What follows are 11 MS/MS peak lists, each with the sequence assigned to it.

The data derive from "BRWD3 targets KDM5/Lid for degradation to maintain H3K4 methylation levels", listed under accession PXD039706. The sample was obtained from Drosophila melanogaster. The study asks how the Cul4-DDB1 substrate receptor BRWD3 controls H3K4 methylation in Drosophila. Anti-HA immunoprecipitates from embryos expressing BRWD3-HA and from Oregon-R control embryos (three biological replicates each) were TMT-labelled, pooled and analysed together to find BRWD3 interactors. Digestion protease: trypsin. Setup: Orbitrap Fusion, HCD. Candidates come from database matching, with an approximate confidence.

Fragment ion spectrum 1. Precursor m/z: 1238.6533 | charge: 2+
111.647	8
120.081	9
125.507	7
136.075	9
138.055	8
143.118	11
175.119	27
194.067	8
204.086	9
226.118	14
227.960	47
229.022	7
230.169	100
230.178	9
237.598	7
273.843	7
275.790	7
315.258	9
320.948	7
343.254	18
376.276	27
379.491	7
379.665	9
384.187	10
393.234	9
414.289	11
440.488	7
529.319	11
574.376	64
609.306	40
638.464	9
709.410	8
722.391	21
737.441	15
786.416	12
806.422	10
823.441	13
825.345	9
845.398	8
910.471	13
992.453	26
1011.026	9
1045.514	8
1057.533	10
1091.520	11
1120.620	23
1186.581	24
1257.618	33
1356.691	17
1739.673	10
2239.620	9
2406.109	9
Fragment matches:
| m/z | ion |
|---|---|
| 120.081 | Imm-F |
| 136.075 | Imm-Y |
| 230.169 | cleaved tag |
| 376.276 | y1 |
| 384.187 | int(PSGAA) |
| 393.234 | b1 |
| 574.376 | y3 |
| 609.306 | b3 |
| 722.391 | b4 |
| 737.441 | y4 |
| 823.441 | b5 |
| 910.471 | b6 |
| 1057.533 | b7 |
| 1120.620 | y9 |
| 1186.581 | b8 |
| 1257.618 | b9 |
| 1356.691 | b10 |
Suggested sequence: [+229.1629]-YTDLTSFEAVPSGAAYPTK[+229.1629]
Confidence: 0.99

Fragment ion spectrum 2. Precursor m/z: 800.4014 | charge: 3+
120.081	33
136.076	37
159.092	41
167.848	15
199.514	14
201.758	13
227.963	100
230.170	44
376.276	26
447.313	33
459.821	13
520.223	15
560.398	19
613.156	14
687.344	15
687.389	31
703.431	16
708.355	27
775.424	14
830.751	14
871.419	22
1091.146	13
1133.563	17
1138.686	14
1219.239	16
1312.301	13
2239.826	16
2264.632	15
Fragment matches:
| m/z | ion |
|---|---|
| 136.076 | Imm-Y |
| 159.092 | Imm-W |
| 230.170 | cleaved tag |
| 376.276 | y1 |
| 447.313 | y2 |
| 560.398 | y3 |
| 708.355 | b3 |
| 871.419 | b4 |
Suggested sequence: [+229.1629]-YWEYVYEDSM[+15.9949]DLIAK[+229.1629]
Confidence: 0.90

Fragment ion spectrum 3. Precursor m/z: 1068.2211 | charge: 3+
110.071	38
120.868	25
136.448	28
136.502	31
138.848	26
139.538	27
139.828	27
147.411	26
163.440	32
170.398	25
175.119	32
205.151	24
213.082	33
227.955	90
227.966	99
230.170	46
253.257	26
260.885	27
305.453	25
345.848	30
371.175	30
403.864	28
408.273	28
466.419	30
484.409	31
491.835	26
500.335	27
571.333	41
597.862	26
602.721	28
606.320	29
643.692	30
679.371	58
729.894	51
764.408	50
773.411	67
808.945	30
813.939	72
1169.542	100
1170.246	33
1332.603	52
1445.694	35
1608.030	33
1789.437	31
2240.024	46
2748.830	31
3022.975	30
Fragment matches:
| m/z | ion |
|---|---|
| 175.119 | y1 |
| 230.170 | cleaved tag |
| 371.175 | int(PC[+57.0215]L) |
| 408.273 | b3++ |
| 571.333 | b6++ |
| 679.371 | b8++ |
| 729.894 | b9++ |
| 764.408 | b10-H2O++ |
| 773.411 | b10++ |
| 813.939 | b11-H2O++ |
| 1169.542 | y9 |
| 1332.603 | y10 |
| 1445.694 | y11 |
Suggested sequence: [+229.1629]-LK[+229.1629]DNPDSETSVLLYPC[+57.0215]LYSTIC[+57.0215]R
Confidence: 0.90

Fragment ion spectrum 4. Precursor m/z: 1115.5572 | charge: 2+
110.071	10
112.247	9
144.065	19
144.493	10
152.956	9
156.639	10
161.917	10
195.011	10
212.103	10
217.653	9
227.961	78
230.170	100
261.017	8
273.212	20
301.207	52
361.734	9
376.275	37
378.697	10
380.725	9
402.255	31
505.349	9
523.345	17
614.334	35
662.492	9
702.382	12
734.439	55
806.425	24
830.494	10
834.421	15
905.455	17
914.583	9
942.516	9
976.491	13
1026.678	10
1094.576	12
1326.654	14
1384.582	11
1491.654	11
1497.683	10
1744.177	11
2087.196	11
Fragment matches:
| m/z | ion |
|---|---|
| 212.103 | int(PN) |
| 230.170 | cleaved tag |
| 273.212 | a1 |
| 301.207 | b1 |
| 376.275 | y1 |
| 402.255 | b2 |
| 523.345 | y2 |
| 614.334 | b4 |
| 734.439 | y4 |
| 806.425 | a6 |
| 830.494 | y5-NH3 |
| 834.421 | b6 |
| 905.455 | b7 |
| 976.491 | b8 |
| 1094.576 | y7 |
Suggested sequence: [+229.1629]-ATPDGYAAC[+57.0215]SC[+57.0215]LPNFK[+229.1629]
Confidence: 0.99

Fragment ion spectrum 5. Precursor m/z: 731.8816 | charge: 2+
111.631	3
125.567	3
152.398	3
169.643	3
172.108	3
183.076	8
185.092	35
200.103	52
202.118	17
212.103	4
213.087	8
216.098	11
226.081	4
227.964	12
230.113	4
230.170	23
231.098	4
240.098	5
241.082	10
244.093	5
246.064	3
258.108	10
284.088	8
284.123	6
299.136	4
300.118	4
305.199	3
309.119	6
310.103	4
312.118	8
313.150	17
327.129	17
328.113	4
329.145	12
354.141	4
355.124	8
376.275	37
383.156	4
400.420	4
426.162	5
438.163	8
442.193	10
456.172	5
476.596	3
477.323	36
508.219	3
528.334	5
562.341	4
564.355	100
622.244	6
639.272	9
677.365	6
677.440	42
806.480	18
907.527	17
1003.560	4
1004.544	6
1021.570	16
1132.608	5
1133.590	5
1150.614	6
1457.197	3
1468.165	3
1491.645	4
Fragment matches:
| m/z | ion |
|---|---|
| 172.108 | int(AQ-CO) |
| 185.092 | b2 |
| 200.103 | int(AQ) |
| 213.087 | int(TE-H2O) |
| 216.098 | int(NT) |
| 226.081 | int(EN-H2O) |
| 230.113 | int(QE-CO) |
| 230.170 | cleaved tag |
| 231.098 | int(TE) |
| 240.098 | int(QE-H2O) |
| 244.093 | int(EN) |
| 258.108 | int(QE) |
| 313.150 | b3 |
| 329.145 | int(AQE) |
| 376.275 | y1 |
| 442.193 | b4 |
| 477.323 | y2 |
| 564.355 | y3 |
| 639.272 | b6-H2O |
| 677.440 | y4 |
| 806.480 | y5 |
| 907.527 | y6 |
| 1003.560 | y7-H2O |
| 1004.544 | y7-NH3 |
| 1021.570 | y7 |
| 1132.608 | y8-H2O |
| 1133.590 | y8-NH3 |
| 1150.614 | y8 |
Suggested sequence: [+42.0106]-AAQENTEISTK[+229.1629]
Confidence: 0.99

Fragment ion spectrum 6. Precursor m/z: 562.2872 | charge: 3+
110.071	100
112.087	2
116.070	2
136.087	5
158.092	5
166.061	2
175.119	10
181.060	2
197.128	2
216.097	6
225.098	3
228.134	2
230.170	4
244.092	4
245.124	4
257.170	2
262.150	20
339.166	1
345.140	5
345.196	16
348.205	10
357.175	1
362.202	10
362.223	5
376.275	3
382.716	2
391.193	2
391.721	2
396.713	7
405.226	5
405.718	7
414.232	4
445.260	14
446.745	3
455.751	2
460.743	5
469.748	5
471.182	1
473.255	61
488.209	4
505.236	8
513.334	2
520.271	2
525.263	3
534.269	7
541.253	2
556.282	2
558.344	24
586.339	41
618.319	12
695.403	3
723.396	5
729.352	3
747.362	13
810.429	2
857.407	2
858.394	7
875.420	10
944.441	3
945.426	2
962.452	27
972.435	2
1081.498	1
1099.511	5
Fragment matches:
| m/z | ion |
|---|---|
| 110.071 | Imm-H |
| 112.087 | Imm-R-NH3 |
| 158.092 | y1-NH3 |
| 175.119 | y1 |
| 216.097 | int(SQ) |
| 225.098 | int(HS) |
| 228.134 | int(IN) |
| 230.170 | cleaved tag |
| 244.092 | int(NE) |
| 245.124 | y2-NH3 |
| 262.150 | y2 |
| 339.166 | int(EIN-H2O) |
| 345.140 | int(SQE) |
| 345.196 | b1 |
| 357.175 | int(EIN) |
| 362.202 | b4++ |
| 391.193 | y3 |
| 396.713 | b5-H2O++ |
| 405.718 | b5++ |
| 445.260 | a2 |
| 460.743 | b6-H2O++ |
| 469.748 | b6++ |
| 473.255 | b2 |
| 488.209 | y4-NH3 |
| 505.236 | y4 |
| 525.263 | b7-H2O++ |
| 534.269 | b7++ |
| 541.253 | y9-H2O++ |
| 556.282 | p-H2O+++ |
| 558.344 | a3 |
| 586.339 | b3 |
| 618.319 | y5 |
| 695.403 | a4 |
| 723.396 | b4 |
| 729.352 | y6-H2O |
| 747.362 | y6 |
| 810.429 | b5 |
| 857.407 | y7-H2O |
| 858.394 | y7-NH3 |
| 875.420 | y7 |
| 944.441 | y8-H2O |
| 945.426 | y8-NH3 |
| 962.452 | y8 |
| 1081.498 | y9-H2O |
| 1099.511 | y9 |
Suggested sequence: [+229.1629]-DQIHSQEINESR
Confidence: 0.99

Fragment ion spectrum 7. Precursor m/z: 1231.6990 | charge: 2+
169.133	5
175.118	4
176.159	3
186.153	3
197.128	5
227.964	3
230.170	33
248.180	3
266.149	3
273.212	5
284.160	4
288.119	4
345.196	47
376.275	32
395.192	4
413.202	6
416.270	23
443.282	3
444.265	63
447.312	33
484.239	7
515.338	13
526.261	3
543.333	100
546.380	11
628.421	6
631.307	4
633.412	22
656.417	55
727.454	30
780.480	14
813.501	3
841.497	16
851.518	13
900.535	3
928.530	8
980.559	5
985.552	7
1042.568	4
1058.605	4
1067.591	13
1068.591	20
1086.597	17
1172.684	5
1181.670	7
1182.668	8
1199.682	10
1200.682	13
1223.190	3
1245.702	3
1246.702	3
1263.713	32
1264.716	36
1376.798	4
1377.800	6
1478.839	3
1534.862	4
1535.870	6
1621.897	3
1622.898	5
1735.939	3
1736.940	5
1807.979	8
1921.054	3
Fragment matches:
| m/z | ion |
|---|---|
| 169.133 | int(PV-CO) |
| 197.128 | int(PV) |
| 230.170 | cleaved tag |
| 266.149 | int(PVS-H2O) |
| 284.160 | int(PVS) |
| 288.119 | int(SEA) |
| 345.196 | b1 |
| 376.275 | y1 |
| 413.202 | int(PVSE) |
| 416.270 | a2 |
| 444.265 | b2 |
| 447.312 | y2 |
| 484.239 | int(PVSEA) |
| 515.338 | a3 |
| 543.333 | b3 |
| 546.380 | y3 |
| 628.421 | a4 |
| 631.307 | int(PVSEAF) |
| 633.412 | y4 |
| 656.417 | b4 |
| 727.454 | b5 |
| 780.480 | y5 |
| 813.501 | a6 |
| 841.497 | b6 |
| 851.518 | y6 |
| 900.535 | a7 |
| 928.530 | b7 |
| 980.559 | y7 |
| 985.552 | b8 |
| 1058.605 | a9 |
| 1067.591 | y8 |
| 1068.591 | b9-H2O |
| 1086.597 | b9 |
| 1181.670 | b10-H2O |
| 1182.668 | b10-H2O isotope |
| 1199.682 | b10 |
| 1200.682 | b10 isotope |
| 1223.190 | p-NH3++ |
| 1245.702 | y10-H2O |
| 1246.702 | y10-H2O isotope |
| 1263.713 | y10 |
| 1264.716 | y10 isotope |
| 1376.798 | y11 |
| 1377.800 | b12-H2O |
| 1534.862 | y13 |
| 1535.870 | y13 isotope |
| 1621.897 | y14 |
| 1622.898 | y14 isotope |
| 1735.939 | y15 |
| 1736.940 | y15 isotope |
Suggested sequence: [+229.1629]-DVVIANSGTLPVSEAFSVAK[+229.1629]
Confidence: 0.99

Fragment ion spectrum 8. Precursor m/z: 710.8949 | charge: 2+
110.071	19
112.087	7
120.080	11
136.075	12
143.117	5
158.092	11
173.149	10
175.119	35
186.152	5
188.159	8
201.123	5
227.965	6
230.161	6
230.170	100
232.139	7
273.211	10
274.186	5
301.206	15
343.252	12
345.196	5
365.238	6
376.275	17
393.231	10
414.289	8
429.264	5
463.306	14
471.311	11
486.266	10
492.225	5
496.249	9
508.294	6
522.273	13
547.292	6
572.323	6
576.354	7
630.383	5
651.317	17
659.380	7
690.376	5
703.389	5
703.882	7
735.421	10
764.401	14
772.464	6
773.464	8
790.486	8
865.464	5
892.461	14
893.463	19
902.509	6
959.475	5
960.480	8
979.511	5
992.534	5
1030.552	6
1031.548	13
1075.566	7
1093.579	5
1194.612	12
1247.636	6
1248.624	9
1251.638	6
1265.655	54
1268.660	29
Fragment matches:
| m/z | ion |
|---|---|
| 230.170 | cleaved tag |
| 273.211 | a1 |
| 301.206 | b1 |
| 376.275 | y1 |
| 414.289 | b2 |
| 463.306 | y2 |
Suggested sequence: [+229.1629]-ALNEWDSK[+229.1629]
Confidence: 0.90

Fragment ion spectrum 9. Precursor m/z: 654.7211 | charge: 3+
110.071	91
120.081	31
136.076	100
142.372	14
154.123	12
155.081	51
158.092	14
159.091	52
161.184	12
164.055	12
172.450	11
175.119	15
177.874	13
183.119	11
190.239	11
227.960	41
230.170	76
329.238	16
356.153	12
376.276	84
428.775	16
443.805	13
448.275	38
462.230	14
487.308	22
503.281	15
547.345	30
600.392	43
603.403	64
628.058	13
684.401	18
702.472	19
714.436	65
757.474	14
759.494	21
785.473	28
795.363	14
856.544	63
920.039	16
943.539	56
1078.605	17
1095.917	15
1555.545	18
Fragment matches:
| m/z | ion |
|---|---|
| 136.076 | Imm-Y |
| 155.081 | int(PG) |
| 230.170 | cleaved tag |
| 329.238 | b1 |
| 376.276 | y1 |
| 428.775 | y6++ |
| 487.308 | b3 |
| 600.392 | b4 |
| 603.403 | y3 |
| 702.472 | y4 |
| 714.436 | b5 |
| 757.474 | a6 |
| 759.494 | y5 |
| 785.473 | b6 |
| 856.544 | y6 |
| 943.539 | b8 |
Suggested sequence: [+229.1629]-VTGLNATGYPGVNLK[+229.1629]
Confidence: 0.99

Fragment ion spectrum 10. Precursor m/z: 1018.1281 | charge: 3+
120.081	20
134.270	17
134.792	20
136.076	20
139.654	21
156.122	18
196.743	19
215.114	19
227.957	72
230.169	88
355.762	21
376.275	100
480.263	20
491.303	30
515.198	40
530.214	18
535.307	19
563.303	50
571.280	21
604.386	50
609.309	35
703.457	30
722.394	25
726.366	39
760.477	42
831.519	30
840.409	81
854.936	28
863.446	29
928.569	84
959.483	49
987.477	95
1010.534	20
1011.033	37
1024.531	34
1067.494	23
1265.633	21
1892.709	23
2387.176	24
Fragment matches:
| m/z | ion |
|---|---|
| 120.081 | Imm-F |
| 136.076 | Imm-Y |
| 230.169 | cleaved tag |
| 376.275 | y1 |
| 491.303 | y2 |
| 535.307 | a3 |
| 563.303 | b3 |
| 604.386 | y3 |
| 703.457 | y4 |
| 726.366 | b4 |
| 760.477 | y5 |
| 831.519 | y6 |
| 840.409 | b5 |
| 928.569 | y7 |
| 959.483 | a6 |
| 987.477 | b6 |
Suggested sequence: [+229.1629]-EGFYNFPSC[+57.0215]EDC[+57.0215]NC[+57.0215]DPAGVIDK[+229.1629]
Confidence: 0.90

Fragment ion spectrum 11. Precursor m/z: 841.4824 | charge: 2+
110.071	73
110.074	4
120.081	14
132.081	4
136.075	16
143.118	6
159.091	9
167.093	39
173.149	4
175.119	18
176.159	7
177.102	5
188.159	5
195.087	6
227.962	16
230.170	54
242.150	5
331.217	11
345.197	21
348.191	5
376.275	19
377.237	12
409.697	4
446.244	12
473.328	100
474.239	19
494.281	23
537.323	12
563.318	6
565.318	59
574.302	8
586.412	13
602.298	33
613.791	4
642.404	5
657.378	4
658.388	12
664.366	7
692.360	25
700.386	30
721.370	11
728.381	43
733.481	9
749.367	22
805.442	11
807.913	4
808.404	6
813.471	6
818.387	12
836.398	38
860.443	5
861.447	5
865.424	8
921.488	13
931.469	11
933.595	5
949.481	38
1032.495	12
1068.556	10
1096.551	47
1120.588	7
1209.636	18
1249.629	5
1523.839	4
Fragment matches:
| m/z | ion |
|---|---|
| 120.081 | Imm-F |
| 230.170 | cleaved tag |
| 345.197 | b1 |
| 348.191 | int(FSL) |
| 376.275 | y1 |
| 446.244 | a2 |
| 473.328 | y2 |
| 474.239 | b2 |
| 574.302 | a3 |
| 586.412 | y3 |
| 602.298 | b3 |
| 721.370 | a4 |
| 733.481 | y4 |
| 749.367 | b4 |
| 808.404 | a5 |
| 818.387 | b5-H2O |
| 836.398 | b5 |
| 921.488 | a6 |
| 931.469 | b6-H2O |
| 933.595 | y6 |
| 949.481 | b6 |
| 1068.556 | a7 |
| 1096.551 | b7 |
| 1209.636 | b8 |
Suggested sequence: [+229.1629]-DEQFSLFLPK[+229.1629]
Confidence: 0.99